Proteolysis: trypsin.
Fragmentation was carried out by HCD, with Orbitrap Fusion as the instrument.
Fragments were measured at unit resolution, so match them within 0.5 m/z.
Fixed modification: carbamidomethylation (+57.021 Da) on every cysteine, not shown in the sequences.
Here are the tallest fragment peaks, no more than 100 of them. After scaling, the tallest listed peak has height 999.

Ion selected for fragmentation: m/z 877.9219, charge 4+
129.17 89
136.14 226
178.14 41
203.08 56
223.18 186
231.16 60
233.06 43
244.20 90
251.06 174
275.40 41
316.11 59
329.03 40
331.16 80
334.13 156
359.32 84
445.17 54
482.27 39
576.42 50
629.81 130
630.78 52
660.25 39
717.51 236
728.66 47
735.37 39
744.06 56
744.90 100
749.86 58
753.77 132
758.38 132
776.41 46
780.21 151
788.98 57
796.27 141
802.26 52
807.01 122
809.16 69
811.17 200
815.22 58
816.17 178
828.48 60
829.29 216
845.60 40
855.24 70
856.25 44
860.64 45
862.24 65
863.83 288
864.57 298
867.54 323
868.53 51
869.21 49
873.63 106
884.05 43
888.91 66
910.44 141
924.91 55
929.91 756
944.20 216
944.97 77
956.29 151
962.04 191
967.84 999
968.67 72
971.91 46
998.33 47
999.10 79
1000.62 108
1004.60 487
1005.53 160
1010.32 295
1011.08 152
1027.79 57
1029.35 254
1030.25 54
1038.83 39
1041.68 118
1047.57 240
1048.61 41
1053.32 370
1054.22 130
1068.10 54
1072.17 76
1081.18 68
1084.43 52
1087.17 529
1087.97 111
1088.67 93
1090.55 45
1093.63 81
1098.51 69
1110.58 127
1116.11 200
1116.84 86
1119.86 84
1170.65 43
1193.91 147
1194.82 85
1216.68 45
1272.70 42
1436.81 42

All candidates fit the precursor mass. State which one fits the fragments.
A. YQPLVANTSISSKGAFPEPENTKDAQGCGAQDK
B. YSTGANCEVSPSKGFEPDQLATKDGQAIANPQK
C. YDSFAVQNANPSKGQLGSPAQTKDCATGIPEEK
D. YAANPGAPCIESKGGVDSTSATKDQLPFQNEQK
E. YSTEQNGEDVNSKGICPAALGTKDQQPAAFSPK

E

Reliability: 99%
Ion assignments: 129.17: y1-H2O, 136.14: Imm-Y, 223.18: a2, 233.06: b2-H2O, 244.20: y2, 251.06: b2, 331.16: y3, 334.13: b3-H2O, 359.32: y7 2+, 629.81: y18 3+, 717.51: y7, 758.38: y22 3+, 780.21: b7 or y15 2+, 796.27: y23 3+, 828.48: y8-NH3, 829.29: y24 3+, 845.60: y8, 863.83: y17 2+, 867.54: y25 3+, 873.63: precursor-H2O 4+, 929.91: y27 3+, 944.20: y18 2+, 967.84: y28 3+, 1000.62: y19 2+, 1010.32: y29 3+, 1029.35: y20 2+, 1053.32: y30 3+, 1068.10: b20 2+, 1087.17: y31 3+, 1088.67: y10, 1193.91: y23 2+, 1216.68: y11